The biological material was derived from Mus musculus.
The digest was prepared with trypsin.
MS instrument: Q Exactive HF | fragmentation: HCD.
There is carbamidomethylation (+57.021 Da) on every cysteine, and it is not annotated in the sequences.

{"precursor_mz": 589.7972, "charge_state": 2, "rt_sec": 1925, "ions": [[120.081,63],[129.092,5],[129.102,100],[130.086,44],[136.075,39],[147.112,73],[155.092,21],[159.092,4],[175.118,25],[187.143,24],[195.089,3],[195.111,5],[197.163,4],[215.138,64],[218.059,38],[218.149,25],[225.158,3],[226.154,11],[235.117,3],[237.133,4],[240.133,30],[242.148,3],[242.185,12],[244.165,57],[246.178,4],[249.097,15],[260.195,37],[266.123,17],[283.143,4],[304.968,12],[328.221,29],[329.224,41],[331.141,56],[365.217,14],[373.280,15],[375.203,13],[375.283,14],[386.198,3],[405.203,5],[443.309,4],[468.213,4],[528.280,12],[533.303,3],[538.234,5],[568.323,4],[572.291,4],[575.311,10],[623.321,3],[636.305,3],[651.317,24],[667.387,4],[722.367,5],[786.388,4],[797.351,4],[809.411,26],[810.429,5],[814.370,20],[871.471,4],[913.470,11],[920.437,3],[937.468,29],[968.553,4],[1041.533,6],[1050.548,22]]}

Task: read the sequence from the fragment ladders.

The 2+ precursor at m/z 589.7972 corresponds to a neutral mass of 1177.580 Da.

The y ions, taken from the C-terminus, build up from water plus a proton (19.018):
y1 147.112: +128.094 = K
y2 218.149: +71.037 = A
y3 365.217: +147.068 = F
y4 528.280: +163.063 = Y
y(n) 913.470: +385.190 = an unread stretch
y(n) 1041.533: +128.063 = Q
Interval from the last y ion to the full peptide (MH+): 137.05 = H

b series, read from the N-terminus, beginning at a proton (1.007):
b2 266.123: +265.116 = tentatively H + Q, order unknown
b(n) 538.234: +272.111 = an unread stretch
b(n) 651.317: +113.083 = L/I
b(n) 814.370: +163.053 = Y
Gap from the last b ion to MH+ - H2O: 346.21 = an unread stretch

The steps fix HQ{272.111}LYFAK, where a mass stands for residues that they leave open. I and L are not distinguished.

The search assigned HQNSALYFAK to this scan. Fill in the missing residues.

272.111: NSA, 272.112 by calculation
Total: 1177.588 Da calculated, 1177.580 Da from the precursor.

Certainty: 99%
Marked peaks:
147.112 y1
218.149 y2
365.217 y3
528.280 y4
913.470 y8
1041.533 y9
266.123 b2
538.234 b5
651.317 b6
814.370 b7
129.102 y1-H2O
130.086 y1-NH3
249.097 b2-NH3
797.351 b7-NH3
623.321 a6
786.388 a7
120.081 imm F
136.075 imm Y